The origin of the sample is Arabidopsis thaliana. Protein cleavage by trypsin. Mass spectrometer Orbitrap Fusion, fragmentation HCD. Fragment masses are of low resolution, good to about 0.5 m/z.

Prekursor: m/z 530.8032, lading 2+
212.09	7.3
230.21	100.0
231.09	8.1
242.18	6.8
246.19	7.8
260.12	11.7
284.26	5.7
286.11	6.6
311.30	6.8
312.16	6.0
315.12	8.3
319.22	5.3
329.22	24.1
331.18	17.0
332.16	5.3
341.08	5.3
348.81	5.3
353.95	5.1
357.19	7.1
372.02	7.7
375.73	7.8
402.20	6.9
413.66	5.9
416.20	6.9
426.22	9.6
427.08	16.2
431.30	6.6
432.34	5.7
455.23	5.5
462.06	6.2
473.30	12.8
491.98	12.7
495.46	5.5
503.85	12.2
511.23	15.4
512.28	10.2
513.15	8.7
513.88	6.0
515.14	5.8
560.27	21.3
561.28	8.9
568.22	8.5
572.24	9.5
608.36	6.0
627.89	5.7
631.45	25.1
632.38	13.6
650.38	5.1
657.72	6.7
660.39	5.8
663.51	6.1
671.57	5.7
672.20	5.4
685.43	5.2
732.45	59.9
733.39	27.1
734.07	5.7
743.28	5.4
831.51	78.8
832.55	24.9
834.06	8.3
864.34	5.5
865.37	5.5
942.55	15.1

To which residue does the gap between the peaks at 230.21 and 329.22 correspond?
They sit 99.01 apart, and that matches valine (V) (residue mass 99.07).

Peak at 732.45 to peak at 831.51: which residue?
The interval measures 99.06 and matches valine (V), residue mass 99.07.

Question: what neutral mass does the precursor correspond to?
The neutral mass is 1059.592 Da, from (m/z − 1.00728) × 2.

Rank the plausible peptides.
TQVTTGAAAIK
Confidence: very high, 99%

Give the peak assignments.
b2-H2O (212.09), b2 (230.21), y2-H2O (242.18), y2 (260.12), b3-H2O (311.30), b3 (329.22), y3 (331.18), y5 (473.30), y7 (631.45), y7 iso1 (632.38), y8 (732.45), y8 iso1 (733.39), y9 (831.51), y9 iso1 (832.55), y10-NH3 (942.55)

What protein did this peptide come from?
rRNA processing protein-like protein (C24_LOCUS26261, A0A5S9YGQ0), residues 284 to 294; number of other genes with the same peptide: 5.

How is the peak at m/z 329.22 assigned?
The peak at m/z 329.22 is b3: the first 3 residues (TQV), charge 1+.

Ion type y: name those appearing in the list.
y2, y3, y5, y7, y8 and y9.

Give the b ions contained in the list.
b2 and b3.